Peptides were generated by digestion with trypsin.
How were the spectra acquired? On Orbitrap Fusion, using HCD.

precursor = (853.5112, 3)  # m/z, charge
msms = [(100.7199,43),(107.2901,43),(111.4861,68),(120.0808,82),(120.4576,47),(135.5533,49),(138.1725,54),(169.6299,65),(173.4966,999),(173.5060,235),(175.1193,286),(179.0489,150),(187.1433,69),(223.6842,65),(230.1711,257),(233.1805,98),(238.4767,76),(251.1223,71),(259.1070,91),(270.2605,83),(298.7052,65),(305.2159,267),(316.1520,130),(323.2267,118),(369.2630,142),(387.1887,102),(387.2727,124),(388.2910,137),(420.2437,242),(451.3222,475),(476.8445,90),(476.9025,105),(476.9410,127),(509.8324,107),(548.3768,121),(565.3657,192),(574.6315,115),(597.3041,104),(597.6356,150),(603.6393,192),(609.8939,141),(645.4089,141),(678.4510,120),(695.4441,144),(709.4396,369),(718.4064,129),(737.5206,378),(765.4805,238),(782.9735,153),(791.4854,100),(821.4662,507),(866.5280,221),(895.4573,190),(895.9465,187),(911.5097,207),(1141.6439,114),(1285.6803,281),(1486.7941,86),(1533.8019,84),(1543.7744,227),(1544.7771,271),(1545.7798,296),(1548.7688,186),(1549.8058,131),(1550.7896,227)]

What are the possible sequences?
{"[TMTpro]-K[TMTpro]PPSISAQFQTSLNK[TMTpro]": 0.99}

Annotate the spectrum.
immonium F (120.0808) | cleaved tag (305.2159) | b1^2 (369.2630) | y1 (451.3222) | b4^2 (509.8324) | y2 (565.3657) | b6^2 (609.8939) | b7^2 (645.4089) | y3 (678.4510) | b8^2 (709.4396) | b1 (737.5206) | y4 (765.4805) | b9^2 (782.9735) | y5 (866.5280) | y14^2 (911.5097)

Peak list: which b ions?
b1, b4, b6, b7, b8 and b9.

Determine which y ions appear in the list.
y1, y2, y3, y4, y5 and y14.

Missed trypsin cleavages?
No, none.

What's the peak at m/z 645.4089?
m/z: 645.4089 | Ion: b7^2 | Description: the first 7 residues (KPPSISA), charge 2+